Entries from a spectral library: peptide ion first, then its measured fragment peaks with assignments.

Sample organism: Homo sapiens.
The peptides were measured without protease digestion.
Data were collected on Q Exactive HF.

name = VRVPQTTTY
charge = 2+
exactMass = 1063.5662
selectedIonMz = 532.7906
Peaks
74.0608 (5977) imm(T)
84.0815 (6353)
85.2106 (1763)
86.0972 (3777)
87.0559 (1498)
101.0716 (2411) imm(Q)
104.0538 (2463)
105.2313 (1680)
110.0715 (2465)
120.0813 (3013)
129.1023 (8516)
130.7503 (1676)
136.0759 (9663) imm(Y)
166.0864 (2886)
175.1074 (1720)
178.6267 (1906)
182.0813 (10000) y1
185.0923 (3657)
201.1232 (1934)
209.6294 (4211)
209.6538 (2937)
209.6631 (2942)
220.9838 (2603)
232.5759 (1981)
256.1770 (3459) b2
283.1283 (4492) y2
311.4194 (2347)
312.9641 (1940)
373.7199 (3643)
382.7262 (3120) b7-H2O++
433.2488 (4778) b8-H2O++
447.4866 (2798)
476.4369 (3242)
499.1156 (2832)
508.8415 (2769)
514.7823 (3088)
519.9437 (3367)
580.3564 (4397) b5
600.2911 (3071)
612.7600 (3005)
681.4030 (3738) b6
Match confidence: 98%

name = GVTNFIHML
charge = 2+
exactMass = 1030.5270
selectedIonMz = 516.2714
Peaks
72.0817 (2585) imm(V)
73.3823 (194)
74.0609 (1752) imm(T)
78.2233 (179)
84.0452 (224)
86.0973 (2710) imm(L/I)
91.3622 (186)
102.5237 (198)
104.0537 (1182) imm(M)
110.0719 (1774) imm(H)
120.0813 (1484) imm(F)
129.1027 (10000) a2
132.1025 (825) y1
132.1340 (229)
140.6295 (208)
149.3714 (193)
149.6452 (200)
157.0976 (2969) b2
191.0204 (207)
216.0985 (1273) internal TN
225.1653 (232)
241.1117 (362) internal HM-CO
251.1506 (1133) internal IH
258.1457 (504) b3
263.1428 (525) y2
269.1076 (1240) internal HM
352.2765 (240)
363.1675 (1149) internal TNF
376.2010 (261) b7-H2O++
380.2118 (242)
382.1931 (508) y3-H2O
398.2198 (1120) internal FIH
400.2025 (4941) y3
426.2058 (296)
460.4323 (309)
482.8298 (276)
512.2634 (957) internal NFIH
513.2853 (521) y4
585.3165 (354)
613.3125 (1144)
660.3546 (1333) y5
728.4698 (352)
744.3539 (450)
757.3751 (436) y6-NH3
793.7819 (356)
875.4517 (436) y7
980.3588 (399)
Match confidence: 99%